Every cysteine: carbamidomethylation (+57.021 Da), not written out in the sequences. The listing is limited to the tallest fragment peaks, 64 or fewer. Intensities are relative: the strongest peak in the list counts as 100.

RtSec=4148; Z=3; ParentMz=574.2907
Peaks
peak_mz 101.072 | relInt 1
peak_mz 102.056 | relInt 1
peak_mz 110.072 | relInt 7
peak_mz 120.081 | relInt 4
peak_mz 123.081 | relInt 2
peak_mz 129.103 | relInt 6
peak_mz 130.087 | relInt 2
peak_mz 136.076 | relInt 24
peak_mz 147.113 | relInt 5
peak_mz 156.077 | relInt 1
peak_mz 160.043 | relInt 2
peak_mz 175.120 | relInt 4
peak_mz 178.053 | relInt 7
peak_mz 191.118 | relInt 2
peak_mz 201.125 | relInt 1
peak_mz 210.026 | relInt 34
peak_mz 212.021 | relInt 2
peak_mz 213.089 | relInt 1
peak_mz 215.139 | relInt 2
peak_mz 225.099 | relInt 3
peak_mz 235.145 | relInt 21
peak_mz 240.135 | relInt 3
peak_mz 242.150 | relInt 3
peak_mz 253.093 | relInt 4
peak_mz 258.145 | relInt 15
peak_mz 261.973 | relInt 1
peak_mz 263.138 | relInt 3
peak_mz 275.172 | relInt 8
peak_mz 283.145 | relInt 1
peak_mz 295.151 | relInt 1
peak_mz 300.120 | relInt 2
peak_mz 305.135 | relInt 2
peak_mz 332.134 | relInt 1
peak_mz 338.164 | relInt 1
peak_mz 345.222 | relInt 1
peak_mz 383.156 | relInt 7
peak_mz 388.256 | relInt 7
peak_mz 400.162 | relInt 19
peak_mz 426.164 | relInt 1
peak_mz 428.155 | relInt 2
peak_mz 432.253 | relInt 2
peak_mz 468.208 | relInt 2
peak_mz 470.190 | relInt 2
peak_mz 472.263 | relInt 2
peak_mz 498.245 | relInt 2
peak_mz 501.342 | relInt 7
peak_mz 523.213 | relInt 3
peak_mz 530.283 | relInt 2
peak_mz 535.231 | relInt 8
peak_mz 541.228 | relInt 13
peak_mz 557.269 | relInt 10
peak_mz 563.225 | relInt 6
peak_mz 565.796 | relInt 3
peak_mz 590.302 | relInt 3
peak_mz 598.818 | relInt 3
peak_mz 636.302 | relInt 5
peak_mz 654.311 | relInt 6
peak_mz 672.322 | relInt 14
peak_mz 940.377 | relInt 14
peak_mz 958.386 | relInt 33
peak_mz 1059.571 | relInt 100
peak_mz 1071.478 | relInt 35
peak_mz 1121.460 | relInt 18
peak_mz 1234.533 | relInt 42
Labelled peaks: 147.113 y1 +K | 275.172 y2 +Q | 388.256 y3 +I | 501.342 y4 +L | 1059.571 y10 | 530.283 y10^2 | 598.818 y11^2 +H | 263.138 b2 +VY | 129.103 y1-H2O | 130.087 y1-NH3 | 258.145 y2-NH3 | 590.302 y11-NH3^2 | 235.145 a2 | 300.120 internal PDS | 400.162 internal FDH | 426.164 internal YFD | 563.225 internal YFDH | 101.072 Imm-Q | 110.072 Imm-H | 120.081 Imm-F | 136.076 Imm-Y
Best candidate: VYFDHPDSTSALIQK - confident, 99%
Modified residues: none
Calculated monoisotopic mass: 1719.8468 Da
Matched intensity: 45%
Bond coverage: 7 of 14
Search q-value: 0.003
Protein match: Golgi apparatus protein 1 (CHLRE_01g005050v5, A8JFZ2)
Precursor neutral mass: 1719.850 Da
Order not fixed by the main ion series: V1-Y2, F3-D4, P6-A11

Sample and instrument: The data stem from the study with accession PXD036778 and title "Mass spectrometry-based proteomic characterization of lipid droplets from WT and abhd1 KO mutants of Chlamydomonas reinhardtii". The sample under study is from Chlamydomonas reinhardtii. Lipid droplets were isolated from nitrogen-starved Chlamydomonas reinhardtii wild type and two abhd1 insertional knockout mutants. Label-free proteomics compares the LD protein composition between the mutants and wild type, with three replicates each. The sample: material: isolated lipid droplets; treatment: nitrogen starvation; genotype: wild type. Proteins were cut into peptides with trypsin. Acquisition instrument: Q Exactive HF.